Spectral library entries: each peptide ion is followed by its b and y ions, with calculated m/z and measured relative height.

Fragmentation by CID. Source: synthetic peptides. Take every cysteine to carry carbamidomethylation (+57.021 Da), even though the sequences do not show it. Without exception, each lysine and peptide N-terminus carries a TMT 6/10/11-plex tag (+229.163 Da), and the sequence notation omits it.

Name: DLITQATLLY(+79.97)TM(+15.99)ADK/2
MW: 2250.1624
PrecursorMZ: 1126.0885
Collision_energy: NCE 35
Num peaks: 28
345.197 100 b1+
376.276 330 y1+
458.281 120 b2+
491.303 40 y2+
562.340 50 y3+
571.365 200 b3+
640.314 10 y8++
672.413 90 b4+
690.838 20 y9++
709.375 20 y4+
800.472 190 b5+
810.423 80 y5+
840.909 20 y12++
871.509 200 b6+
897.452 20 y13++
953.994 80 y14++
972.556 150 b7+
1053.453 140 y6+
1085.640 999 b8+
1166.537 70 y7+
1198.724 150 b9+
1279.621 70 y8+
1380.668 70 y9+
1441.754 50 b10+
1451.705 40 y10+
1680.812 30 y12+
1760.874 10 b13+
1875.901 30 b14+

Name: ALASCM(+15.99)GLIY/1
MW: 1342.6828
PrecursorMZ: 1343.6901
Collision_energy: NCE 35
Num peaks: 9
414.291 30 b2+
485.328 60 b3+
572.361 50 b4+
732.391 90 b5+
879.427 50 b6+
936.448 80 b7+
1043.490 10 y9+
1049.532 519 b8+
1162.616 999 b9+

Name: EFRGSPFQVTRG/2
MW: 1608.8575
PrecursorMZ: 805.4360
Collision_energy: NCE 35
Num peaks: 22
333.188 10 y3+
359.213 70 b1+
432.257 20 y4+
506.281 30 b2+
525.782 10 b7++
552.799 20 y10++
560.315 20 y5+
589.811 120 b8++
626.333 999 y11++
639.346 60 b9++
662.382 80 b3+
689.869 70 b10++
707.383 20 y6+
719.404 60 b4+
767.920 230 b11++
891.468 40 y8+
948.490 220 y9+
1050.557 20 b7+
1178.616 40 b8+
1251.659 40 y11+
1277.684 40 b9+
1378.732 10 b10+

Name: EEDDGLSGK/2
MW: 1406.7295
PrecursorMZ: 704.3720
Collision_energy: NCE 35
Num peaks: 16
359.213 90 b1+
376.276 80 y1+
433.297 150 y2+
460.748 60 y7++
488.255 140 b2+
520.329 190 y3+
603.282 679 b3+
633.413 50 y4+
718.309 999 b4+
775.331 50 b5+
805.462 629 y6+
888.415 130 b6+
920.489 140 y7+
975.447 70 b7+
1032.468 30 b8+
1049.531 170 y8+

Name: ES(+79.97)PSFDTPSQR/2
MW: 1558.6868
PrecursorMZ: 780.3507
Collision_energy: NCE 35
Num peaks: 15
359.213 90 b1+
469.222 10 y8++
487.262 150 y4+
526.211 230 b2+
588.310 999 y5+
703.337 90 y6+
710.296 30 b4+
850.405 50 y7+
857.364 20 b5+
937.437 10 y8+
972.391 589 b6+
1034.490 899 y9+
1073.439 20 b7+
1201.489 40 y10+
1385.582 30 b10+

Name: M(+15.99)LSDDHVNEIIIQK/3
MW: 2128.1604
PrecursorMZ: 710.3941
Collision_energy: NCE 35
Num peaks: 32
365.755 20 y4++
376.276 310 y1+
377.206 120 b1+
472.721 160 b6++
486.818 30 y6++
490.290 40 b2+
504.334 490 y2+
522.255 200 b7++
543.840 30 y7++
577.322 30 b3+
579.277 280 b8++
593.374 20 y8++
617.418 619 y3+
643.798 490 b9++
661.903 70 y9++
692.349 290 b4+
700.340 539 b10++
719.417 50 y10++
730.502 509 y4+
756.882 999 b11++
776.930 20 y11++
807.376 70 b5+
813.424 440 b12++
820.446 50 y12++
843.586 120 y5+
876.988 30 y13++
877.453 150 b13++
944.435 60 b6+
972.629 60 y6+
1043.503 120 b7+
1086.672 130 y7+
1185.740 10 y8+

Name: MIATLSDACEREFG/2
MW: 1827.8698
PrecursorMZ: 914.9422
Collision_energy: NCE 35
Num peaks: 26
361.211 150 b1+
474.295 180 b2+
508.251 90 y4+
545.332 170 b3+
637.294 30 y5+
642.780 220 y11++
646.380 180 b4+
678.298 30 y12++
734.840 30 y13++
739.371 150 b11++
759.464 180 b5+
797.325 120 y6+
803.892 140 b12++
846.496 150 b6+
868.362 999 y7+
877.426 440 b13++
961.523 599 b7+
983.389 90 y8+
1032.560 90 b8+
1070.421 210 y9+
1183.505 130 y10+
1192.590 60 b9+
1284.552 210 y11+
1321.633 60 b10+
1355.590 250 y12+
1468.674 170 y13+

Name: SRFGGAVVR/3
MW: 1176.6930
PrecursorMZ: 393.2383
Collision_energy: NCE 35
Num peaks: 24
175.119 519 y1+
187.132 30 y3++
222.650 20 y4++
237.155 250 b2++
251.161 20 y5++
274.187 160 y2+
279.672 30 y6++
310.690 40 b3++
317.202 80 b1+
339.200 50 b4++
353.206 40 y7++
367.711 100 b5++
373.256 619 y3+
403.230 180 b6++
431.256 100 y8++
444.293 190 y4+
452.764 859 b7++
473.303 50 b2+
501.314 280 y5+
502.298 999 b8++
558.336 170 y6+
705.404 80 y7+
805.452 10 b6+
904.520 80 b7+

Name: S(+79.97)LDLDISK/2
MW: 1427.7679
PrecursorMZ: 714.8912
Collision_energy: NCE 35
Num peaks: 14
376.276 220 y1+
397.169 90 b1+
463.308 270 y2+
510.253 20 b2+
576.392 999 y3+
625.280 390 b3+
691.419 250 y4+
738.364 100 b4+
804.503 699 y5+
853.391 519 b5+
919.530 170 y6+
966.475 120 b6+
1032.614 230 y7+
1053.507 30 b7+

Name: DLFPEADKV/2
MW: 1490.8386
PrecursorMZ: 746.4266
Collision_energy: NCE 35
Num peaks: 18
345.197 170 b1+
444.255 30 y6++
458.281 390 b2+
475.344 400 y2+
517.790 10 y7++
574.332 210 y8++
590.371 30 y3+
605.350 420 b3+
661.408 90 y4+
687.887 999 b8++
702.402 50 b4+
790.451 30 y5+
831.445 70 b5+
887.504 529 y6+
902.482 20 b6+
1017.509 350 b7+
1034.572 190 y7+
1147.656 110 y8+

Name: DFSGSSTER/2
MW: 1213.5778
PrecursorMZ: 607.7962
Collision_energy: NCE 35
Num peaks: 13
175.119 104 y1+
304.162 166 y2+
345.197 853 b1+
362.167 62 y7++
405.209 62 y3+
492.266 375 b2+
579.298 603 b3+
636.319 520 b4+
723.351 895 b5+
810.383 229 b6+
870.395 812 y8+
911.431 270 b7+
1040.473 999 b8+

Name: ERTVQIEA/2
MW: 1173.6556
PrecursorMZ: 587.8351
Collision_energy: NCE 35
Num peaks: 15
332.182 20 y3+
358.219 40 b4++
359.213 40 b1+
408.732 80 y7++
422.248 350 b5++
460.240 10 y4+
478.790 250 b6++
515.314 30 b2+
543.311 999 b7++
559.309 120 y5+
616.362 20 b3+
715.430 40 b4+
816.457 60 y7+
843.489 120 b5+
956.573 80 b6+

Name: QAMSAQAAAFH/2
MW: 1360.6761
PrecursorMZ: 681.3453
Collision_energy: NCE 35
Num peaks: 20
303.145 283 y2+
358.229 81 b1+
374.182 121 y3+
401.696 10 y8++
429.266 81 b2+
445.219 81 y4+
516.257 111 y5+
560.306 232 b3+
644.315 20 y6+
647.338 101 b4+
715.352 20 y7+
718.376 131 b5+
802.384 50 y8+
846.434 293 b6+
917.471 272 b7+
933.425 40 y9+
988.508 504 b8+
1004.462 81 y10+
1059.545 959 b9+
1206.614 999 b10+

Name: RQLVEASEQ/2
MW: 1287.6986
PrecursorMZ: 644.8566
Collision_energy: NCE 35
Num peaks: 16
363.151 20 y3+
363.745 50 b4++
386.271 30 b1+
428.266 310 b5++
434.188 20 y4+
463.785 100 b6++
507.301 150 b7++
514.330 30 b2+
563.231 190 y5+
571.822 999 b8++
627.414 290 b3+
726.482 90 b4+
855.525 100 b5+
926.562 70 b6+
1013.594 50 b7+
1142.637 120 b8+